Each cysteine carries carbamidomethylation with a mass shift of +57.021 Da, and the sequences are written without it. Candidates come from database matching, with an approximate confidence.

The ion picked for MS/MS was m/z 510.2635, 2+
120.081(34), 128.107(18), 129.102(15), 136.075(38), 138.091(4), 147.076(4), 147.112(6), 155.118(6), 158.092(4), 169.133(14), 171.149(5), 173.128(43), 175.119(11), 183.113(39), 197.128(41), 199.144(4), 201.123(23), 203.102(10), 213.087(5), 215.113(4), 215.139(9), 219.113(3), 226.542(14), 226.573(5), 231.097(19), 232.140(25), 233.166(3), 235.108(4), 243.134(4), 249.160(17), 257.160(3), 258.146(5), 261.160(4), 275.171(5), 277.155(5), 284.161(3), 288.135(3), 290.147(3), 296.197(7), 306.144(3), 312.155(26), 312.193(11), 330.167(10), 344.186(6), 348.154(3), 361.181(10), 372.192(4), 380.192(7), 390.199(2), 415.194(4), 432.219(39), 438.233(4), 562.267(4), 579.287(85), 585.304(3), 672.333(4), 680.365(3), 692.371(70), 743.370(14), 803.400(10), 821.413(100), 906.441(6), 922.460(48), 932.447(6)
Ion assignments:
y1 +K	147.112
y2 +Q	275.171
y3 +Y	438.233
y4 +F	585.304
y5 +S	672.333
y6 +A	743.370
y6^2	372.192
y7 +Y	906.441
b2 +LY	277.155
y1-18	129.102
y2-18	257.160
y2-17	258.146
a2	249.160
immonium F	120.081
immonium Y	136.075
Candidates, best first:
1. LYASFYQK [0.99]
Mods: none
Elemental formula: C50H70N10O13
Theoretical neutral mass: 1018.5124 Da
Precursor mass error: +0.1 ppm
Share of listed intensity explained: 17%
Bonds covered: 7 of 7
Protein's organism: Fervidobacterium changbaicum
Stretches of unproven order: none

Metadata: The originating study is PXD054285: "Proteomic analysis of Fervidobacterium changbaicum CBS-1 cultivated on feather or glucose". The analysed material came from Fervidobacterium changbaicum. Recorded for this sample: strain: CBS-1; genome: CP026721. Peptides were generated by digestion with trypsin. Instrument: Orbitrap Exploris 480.